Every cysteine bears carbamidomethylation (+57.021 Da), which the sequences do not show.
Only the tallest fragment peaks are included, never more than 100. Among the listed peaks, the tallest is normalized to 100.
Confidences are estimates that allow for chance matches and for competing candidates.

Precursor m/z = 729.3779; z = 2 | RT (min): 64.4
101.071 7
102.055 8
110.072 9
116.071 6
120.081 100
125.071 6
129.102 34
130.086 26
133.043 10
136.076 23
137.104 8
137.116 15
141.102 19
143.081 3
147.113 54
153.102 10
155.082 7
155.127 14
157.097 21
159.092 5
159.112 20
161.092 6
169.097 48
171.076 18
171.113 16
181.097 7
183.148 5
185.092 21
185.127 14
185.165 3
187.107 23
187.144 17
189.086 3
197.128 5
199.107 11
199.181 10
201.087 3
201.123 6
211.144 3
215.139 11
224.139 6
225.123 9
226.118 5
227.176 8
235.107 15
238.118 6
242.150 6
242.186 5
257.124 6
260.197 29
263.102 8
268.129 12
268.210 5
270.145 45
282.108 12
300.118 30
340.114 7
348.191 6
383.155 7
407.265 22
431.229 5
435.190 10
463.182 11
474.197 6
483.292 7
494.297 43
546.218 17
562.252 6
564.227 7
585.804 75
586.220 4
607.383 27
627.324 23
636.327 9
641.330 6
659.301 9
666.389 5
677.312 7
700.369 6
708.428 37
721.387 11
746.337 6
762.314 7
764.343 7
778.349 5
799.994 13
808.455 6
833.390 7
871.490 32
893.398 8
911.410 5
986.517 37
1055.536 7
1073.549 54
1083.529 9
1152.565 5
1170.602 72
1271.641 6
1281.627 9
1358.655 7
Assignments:
m/z 147.113: y1
m/z 260.197: y2
m/z 407.265: y3
m/z 494.297: y4
m/z 607.383: y5
m/z 708.428: y6
m/z 871.490: y7
m/z 986.517: y8
m/z 1073.549: y9
m/z 1170.602: y10
m/z 585.804: y10^2
m/z 1271.641: y11
m/z 636.327: y11^2
m/z 187.107: b2
m/z 129.102: y1-18
m/z 130.086: y1-17
m/z 242.186: y2-18
m/z 1055.536: y9-18
m/z 627.324: y11-18^2
m/z 169.097: b2-18
m/z 270.145: b3-18
m/z 159.112: a2
m/z 157.097: internal PS-28
m/z 161.092: internal ST-28
m/z 171.076: internal ST-18
m/z 171.113: internal TP-28
m/z 181.097: internal TP-18
m/z 185.092: internal PS
m/z 187.144: internal TL-28
m/z 189.086: internal ST
m/z 197.128: internal TL-18
m/z 199.107: internal TP
m/z 201.123: internal LS
m/z 215.139: internal TL
m/z 235.107: internal SF
m/z 282.108: internal PSD-18
m/z 300.118: internal PSD
m/z 348.191: internal LSF
m/z 463.182: internal PSDY
m/z 564.227: internal PSDYT
m/z 677.312: internal PSDYTL
m/z 120.081: immonium F
m/z 136.076: immonium Y
Match: VSTPSDYTLSFLK, 99%
Matched intensity: 71%
Bonds covered: 11 of 12
Measured neutral mass: 1456.741 Da

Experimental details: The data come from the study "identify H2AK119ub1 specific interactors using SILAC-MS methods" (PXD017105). In terms of species, the sample is from Homo sapiens. Conditions of this sample: strain: HEK293T; material: nuclear extract pull-down; extract: mononucleosome pull-down, in-gel digest; bait: H2AK119ub1 mononucleosome and unmodified H2A mononucleosome mixed. The peptides result from digestion with trypsin. Acquisition details: instrument Q Exactive, fragmentation HCD.